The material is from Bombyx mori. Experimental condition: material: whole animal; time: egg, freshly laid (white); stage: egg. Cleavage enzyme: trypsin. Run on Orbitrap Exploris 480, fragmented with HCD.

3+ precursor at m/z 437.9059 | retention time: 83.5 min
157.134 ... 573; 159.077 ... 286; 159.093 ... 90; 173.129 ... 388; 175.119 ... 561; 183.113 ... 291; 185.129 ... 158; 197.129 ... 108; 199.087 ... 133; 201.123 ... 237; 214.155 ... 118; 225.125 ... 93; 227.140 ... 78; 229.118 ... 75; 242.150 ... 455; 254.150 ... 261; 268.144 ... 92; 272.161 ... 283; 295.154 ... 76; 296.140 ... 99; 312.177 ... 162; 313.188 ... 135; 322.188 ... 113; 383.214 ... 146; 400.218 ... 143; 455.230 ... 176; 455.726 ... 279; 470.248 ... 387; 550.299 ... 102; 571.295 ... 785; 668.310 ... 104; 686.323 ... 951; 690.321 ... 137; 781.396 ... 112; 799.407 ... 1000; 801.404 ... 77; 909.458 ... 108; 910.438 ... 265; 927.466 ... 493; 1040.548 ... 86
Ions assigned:
157.13  internal AL-CO
159.08  internal SA
173.13  a(2)
175.12  y(1)
183.11  b(2)-H2O
185.13  internal AL
201.12  b(2)
214.16  internal LQ-CO
229.12  internal LD
242.15  internal LQ
254.15  b(3)-H2O
272.16  b(3)
295.15  y(2)-NH3
312.18  y(2)
313.19  internal ALQ
383.21  y(3)
400.22  internal SALQ
455.23  y(8)-H2O^2+
455.73  y(8)-NH3^2+
470.25  y(4)
571.30  y(5)
668.31  y(6)-H2O
686.32  y(6)
781.40  y(7)-H2O
799.41  y(7)
909.46  y(8)-H2O
910.44  y(8)-NH3
927.47  y(8)
1040.55  y(9)
Best candidate: ISALQLDTSAHR [99%]
Modifications: none
Error: +1.2 ppm
Measured neutral mass: 1310.696 Da
Cleavage: one end was not made by the enzyme